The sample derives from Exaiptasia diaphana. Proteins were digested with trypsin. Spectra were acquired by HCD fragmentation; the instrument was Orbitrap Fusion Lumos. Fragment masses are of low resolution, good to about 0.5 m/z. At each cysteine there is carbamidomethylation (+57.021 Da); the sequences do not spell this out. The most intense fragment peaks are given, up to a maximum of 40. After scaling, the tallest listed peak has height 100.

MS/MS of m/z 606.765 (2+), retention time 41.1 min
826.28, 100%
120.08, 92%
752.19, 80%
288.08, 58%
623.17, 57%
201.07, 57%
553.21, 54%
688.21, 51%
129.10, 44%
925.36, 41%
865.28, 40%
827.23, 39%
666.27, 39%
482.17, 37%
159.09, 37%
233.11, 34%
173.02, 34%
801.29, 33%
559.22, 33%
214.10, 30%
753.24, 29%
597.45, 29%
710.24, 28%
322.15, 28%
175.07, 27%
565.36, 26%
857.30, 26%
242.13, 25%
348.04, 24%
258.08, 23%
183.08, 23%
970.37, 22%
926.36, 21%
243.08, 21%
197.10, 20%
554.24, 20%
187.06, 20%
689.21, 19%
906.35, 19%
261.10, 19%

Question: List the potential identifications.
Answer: EAFLEADDM[Oxidation]R
Match probability: 99%

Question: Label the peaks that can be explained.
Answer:
120.08,immonium F
173.02,a2
175.07,y1
183.08,b2-H2O
201.07,b2
322.15,y2
348.04,b3
623.17,y5
752.19,y6
753.24,y6 isotope
865.28,y7

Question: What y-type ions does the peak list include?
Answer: y1, y2, y5, y6 and y7.

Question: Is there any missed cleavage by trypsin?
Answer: None present.

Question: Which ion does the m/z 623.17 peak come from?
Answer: m/z 623.17: y5, the last 5 residues (ADDMR), charge 1+.

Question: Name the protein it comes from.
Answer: Uncharacterized protein (A0A913XA20), residues 897 to 906.